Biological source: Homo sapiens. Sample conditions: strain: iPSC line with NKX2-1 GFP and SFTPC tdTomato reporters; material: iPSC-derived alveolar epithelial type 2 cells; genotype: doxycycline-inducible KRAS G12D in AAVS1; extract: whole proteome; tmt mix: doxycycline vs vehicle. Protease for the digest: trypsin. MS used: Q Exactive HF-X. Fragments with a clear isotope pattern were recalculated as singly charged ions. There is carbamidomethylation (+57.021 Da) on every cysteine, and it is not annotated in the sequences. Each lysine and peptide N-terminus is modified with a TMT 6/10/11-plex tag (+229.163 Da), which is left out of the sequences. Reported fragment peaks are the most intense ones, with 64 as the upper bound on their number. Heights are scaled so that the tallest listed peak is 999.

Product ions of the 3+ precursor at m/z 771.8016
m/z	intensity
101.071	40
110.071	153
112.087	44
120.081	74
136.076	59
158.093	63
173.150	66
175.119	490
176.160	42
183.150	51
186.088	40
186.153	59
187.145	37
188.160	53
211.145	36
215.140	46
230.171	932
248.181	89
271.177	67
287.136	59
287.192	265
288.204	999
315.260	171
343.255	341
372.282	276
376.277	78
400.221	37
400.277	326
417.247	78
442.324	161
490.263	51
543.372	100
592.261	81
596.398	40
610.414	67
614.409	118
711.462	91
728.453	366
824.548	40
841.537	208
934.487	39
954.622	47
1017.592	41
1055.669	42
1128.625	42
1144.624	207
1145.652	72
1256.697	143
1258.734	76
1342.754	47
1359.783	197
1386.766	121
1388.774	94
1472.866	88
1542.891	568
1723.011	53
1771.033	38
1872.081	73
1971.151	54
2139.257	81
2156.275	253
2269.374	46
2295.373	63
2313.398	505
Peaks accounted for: [(175.12, "y1 +R"), (417.25, "y3 +LE"), (1017.59, "y6 +NKE"), (1145.65, "y7 +Q"), (1258.73, "y8 +I"), (1359.78, "y9 +T"), (1472.87, "y10 +I"), (1771.03, "y13 +ANL"), (1872.08, "y14 +T"), (1971.15, "y15 +V"), (343.26, "b1 +L"), (442.32, "b2 +V"), (543.37, "b3 +T"), (614.41, "b4 +A"), (728.45, "b5 +N"), (841.54, "b6 +L"), (954.62, "b7 +I"), (1055.67, "b8 +T"), (158.09, "y1-NH3"), (287.14, "y2-NH3"), (400.22, "y3-NH3"), (1128.63, "y7-NH3"), (1342.75, "y9-NH3"), (596.40, "b4-H2O"), (315.26, "a1"), (2313.40, "precursor"), (101.07, "Imm-Q"), (112.09, "Imm-R-NH3"), (230.17, "intact tag")]
Best match: LVTANLITIQNKELER (secure)
Modifications: only the fixed ones
Calculated monoisotopic mass: 2312.3833 Da
Intensity explained: 49%
Bond coverage: 12 of 15
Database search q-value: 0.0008
Protein match: Arsenite methyltransferase (AS3MT, Q9HBK9)
Organism: Homo sapiens
Neutral mass: 2312.383 Da
Order taken from the database: N11-E13, L14-E15